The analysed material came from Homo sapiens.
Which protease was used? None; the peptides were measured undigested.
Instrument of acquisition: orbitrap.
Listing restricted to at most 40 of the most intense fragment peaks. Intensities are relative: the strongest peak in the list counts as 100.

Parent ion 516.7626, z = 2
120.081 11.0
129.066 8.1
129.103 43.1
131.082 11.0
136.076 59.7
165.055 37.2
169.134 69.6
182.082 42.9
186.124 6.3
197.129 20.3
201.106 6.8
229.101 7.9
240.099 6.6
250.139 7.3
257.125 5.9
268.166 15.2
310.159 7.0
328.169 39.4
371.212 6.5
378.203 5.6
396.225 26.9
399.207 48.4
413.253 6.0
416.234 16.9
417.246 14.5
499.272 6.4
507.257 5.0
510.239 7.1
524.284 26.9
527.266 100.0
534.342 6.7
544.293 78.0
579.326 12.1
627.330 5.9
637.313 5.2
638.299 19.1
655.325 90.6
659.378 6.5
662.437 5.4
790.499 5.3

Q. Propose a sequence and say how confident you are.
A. {"MPVAQQPVY": 0.99}

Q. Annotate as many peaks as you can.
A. imm. Y 136.076, internal PV-CO 169.134, y1 182.082, internal PV 197.129, a2 201.106, b2 229.101, internal QQ 257.125, internal PVA 268.166, b3-H2O 310.159, b3 328.169, a4 371.212, y3 378.203, internal PVAQ 396.225, b4 399.207, a5 499.272, b5-NH3 510.239, internal PVAQQ 524.284, b5 527.266, a6 627.330, b6-H2O 637.313, b6-NH3 638.299, b6 655.325

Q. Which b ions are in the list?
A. b2, b3, b4, b5 and b6.